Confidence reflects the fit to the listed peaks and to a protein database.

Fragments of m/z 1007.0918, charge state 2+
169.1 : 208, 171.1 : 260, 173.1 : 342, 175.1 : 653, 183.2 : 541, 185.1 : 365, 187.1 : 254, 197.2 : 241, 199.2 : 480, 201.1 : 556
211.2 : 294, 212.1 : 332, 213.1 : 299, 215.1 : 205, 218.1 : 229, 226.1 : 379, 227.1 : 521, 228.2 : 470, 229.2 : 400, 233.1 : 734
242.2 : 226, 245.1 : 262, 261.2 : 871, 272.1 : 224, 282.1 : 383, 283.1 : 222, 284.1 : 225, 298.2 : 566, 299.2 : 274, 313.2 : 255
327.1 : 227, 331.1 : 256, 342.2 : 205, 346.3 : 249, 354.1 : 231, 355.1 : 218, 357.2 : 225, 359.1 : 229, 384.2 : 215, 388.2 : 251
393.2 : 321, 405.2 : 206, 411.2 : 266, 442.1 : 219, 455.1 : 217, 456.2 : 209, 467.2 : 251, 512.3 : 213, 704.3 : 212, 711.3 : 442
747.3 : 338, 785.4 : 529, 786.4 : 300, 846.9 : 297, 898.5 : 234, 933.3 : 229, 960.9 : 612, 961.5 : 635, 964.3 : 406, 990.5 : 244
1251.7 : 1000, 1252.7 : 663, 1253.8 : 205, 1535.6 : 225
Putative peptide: FLLATTDPQKLPVTILSR
Probability: 0.90
Competing matches: none in contention
PTMs: none
Chemical formula: C93H157N23O26
Monoisotopic mass: 2012.1670 Da
Precursor mass error: +1.0 ppm
Intensity explained: 26%
Bonds covered: 5 of 17
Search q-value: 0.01
Source protein: DNA polymerase III subunit tau (dnaX, P06710)
Residues: 152-169
Precursor neutral mass: 2012.169 Da
Order not shown by the fragments: F1-L2, L3-D7, P8-K10, P12-S17
Matched peaks: 175.1: y1 | 785.4: y7 | 898.5: y8 | 1251.7: y11 | 261.2: b2 | 245.1: y2-17 | 233.1: a2 | 346.3: a3 | 357.2: y3-18 or b3-17 | 786.4: y7 isotope | 1252.7: y11 isotope

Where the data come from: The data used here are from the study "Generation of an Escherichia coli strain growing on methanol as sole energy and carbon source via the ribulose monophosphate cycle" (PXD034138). Sample from Escherichia coli. Conditions of this sample: material: cells. Digestion of the proteins employed trypsin. Mass spectrometer used: Orbitrap Fusion Lumos. Expect fragment mass errors of up to 0.5 m/z.